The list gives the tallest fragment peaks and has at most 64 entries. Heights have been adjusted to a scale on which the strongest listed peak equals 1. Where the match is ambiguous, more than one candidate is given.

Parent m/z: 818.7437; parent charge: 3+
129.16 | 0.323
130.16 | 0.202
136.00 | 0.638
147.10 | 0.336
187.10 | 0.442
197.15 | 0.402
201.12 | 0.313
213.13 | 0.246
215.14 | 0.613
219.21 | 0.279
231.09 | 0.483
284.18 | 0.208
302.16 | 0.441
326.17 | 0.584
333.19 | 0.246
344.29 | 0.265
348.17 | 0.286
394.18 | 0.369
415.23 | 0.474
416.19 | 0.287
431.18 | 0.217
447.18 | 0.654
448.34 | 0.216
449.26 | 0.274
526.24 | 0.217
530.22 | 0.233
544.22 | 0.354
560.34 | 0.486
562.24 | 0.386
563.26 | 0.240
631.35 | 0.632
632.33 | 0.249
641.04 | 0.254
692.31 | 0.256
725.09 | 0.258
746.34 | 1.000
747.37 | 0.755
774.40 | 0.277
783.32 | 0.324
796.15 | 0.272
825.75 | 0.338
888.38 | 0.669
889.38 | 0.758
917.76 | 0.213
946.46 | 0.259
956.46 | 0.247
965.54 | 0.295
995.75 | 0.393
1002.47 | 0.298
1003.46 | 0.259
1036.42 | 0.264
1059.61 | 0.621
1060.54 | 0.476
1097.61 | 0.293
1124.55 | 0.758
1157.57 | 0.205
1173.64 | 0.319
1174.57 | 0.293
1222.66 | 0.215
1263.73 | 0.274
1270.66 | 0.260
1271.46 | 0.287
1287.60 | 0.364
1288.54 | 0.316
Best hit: LTEAFVTEYLNNGNAADAINSVK
Estimated confidence: 0.99
Mods: none
Molecular formula: C107H168N28O38
Calculated mass: 2453.2074 Da
Share of listed intensity explained: 52%
Cleavages seen: 15 of 22
Matched peaks: 129.16 -> y1-H2O | 136.00 -> imm Y | 147.10 -> y1 | 187.10 -> a2 | 197.15 -> b2-H2O | 215.14 -> b2 | 326.17 -> b3-H2O | 333.19 -> y3 | 344.29 -> b3 | 415.23 -> b4 | 447.18 -> y4 | 448.34 -> y4 13C | 530.22 -> y11²⁺ | 544.22 -> b5-H2O | 560.34 -> y5 | 562.24 -> b5 | 631.35 -> y6 | 632.33 -> y6 13C | 692.31 -> y14-NH3²⁺ or y14-H2O²⁺ | 746.34 -> y7 | 888.38 -> y9 | 1002.47 -> y10 | 1036.42 -> b9-H2O | 1059.61 -> y11 | 1060.54 -> y11 13C | 1173.64 -> y12 | 1174.57 -> y12 13C | 1287.60 -> y13 | 1288.54 -> y13 13C

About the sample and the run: The material is from Xenopus laevis. Digest: trypsin. Precursors were fragmented using HCD; instrument: Orbitrap Fusion. Fragment masses are of low resolution, good to about 0.5 m/z.